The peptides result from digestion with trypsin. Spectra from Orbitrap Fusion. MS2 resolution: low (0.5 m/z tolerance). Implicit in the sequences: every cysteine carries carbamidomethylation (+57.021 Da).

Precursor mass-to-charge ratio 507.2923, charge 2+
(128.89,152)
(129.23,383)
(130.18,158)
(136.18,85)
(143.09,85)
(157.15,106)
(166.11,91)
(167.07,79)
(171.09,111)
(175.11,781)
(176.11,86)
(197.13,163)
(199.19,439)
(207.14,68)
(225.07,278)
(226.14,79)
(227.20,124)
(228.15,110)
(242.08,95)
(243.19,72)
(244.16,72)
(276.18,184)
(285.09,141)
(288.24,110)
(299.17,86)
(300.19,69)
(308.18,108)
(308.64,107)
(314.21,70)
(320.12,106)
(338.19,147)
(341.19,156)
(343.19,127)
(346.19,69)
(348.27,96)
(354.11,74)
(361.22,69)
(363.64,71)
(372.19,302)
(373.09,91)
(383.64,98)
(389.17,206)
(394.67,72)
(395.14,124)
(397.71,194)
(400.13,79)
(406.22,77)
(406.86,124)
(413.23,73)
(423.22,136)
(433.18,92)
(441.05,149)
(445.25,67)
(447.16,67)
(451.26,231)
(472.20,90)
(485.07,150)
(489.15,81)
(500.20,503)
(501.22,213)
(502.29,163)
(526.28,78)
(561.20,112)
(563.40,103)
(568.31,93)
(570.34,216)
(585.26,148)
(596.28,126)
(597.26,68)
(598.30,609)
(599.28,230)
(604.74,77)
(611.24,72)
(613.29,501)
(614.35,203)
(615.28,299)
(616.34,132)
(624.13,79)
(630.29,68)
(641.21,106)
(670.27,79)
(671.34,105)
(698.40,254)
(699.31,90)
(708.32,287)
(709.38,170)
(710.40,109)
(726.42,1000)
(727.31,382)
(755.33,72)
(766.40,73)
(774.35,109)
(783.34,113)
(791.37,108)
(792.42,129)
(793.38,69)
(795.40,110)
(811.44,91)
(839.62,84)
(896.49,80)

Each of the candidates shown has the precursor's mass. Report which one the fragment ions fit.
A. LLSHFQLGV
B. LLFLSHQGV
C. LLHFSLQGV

A; LLSHFQLGV.

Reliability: 99%
Peak identities:
m/z 157.15: y2-H2O
m/z 175.11: y2
m/z 199.19: a2
m/z 227.20: b2
m/z 288.24: y3
m/z 314.21: b3
m/z 433.18: b4-H2O
m/z 451.26: b4
m/z 563.40: y5
m/z 598.30: b5
m/z 599.28: b5 iso1
m/z 708.32: b6-H2O
m/z 726.42: b6
m/z 727.31: b6 iso1
m/z 839.62: b7
m/z 896.49: b8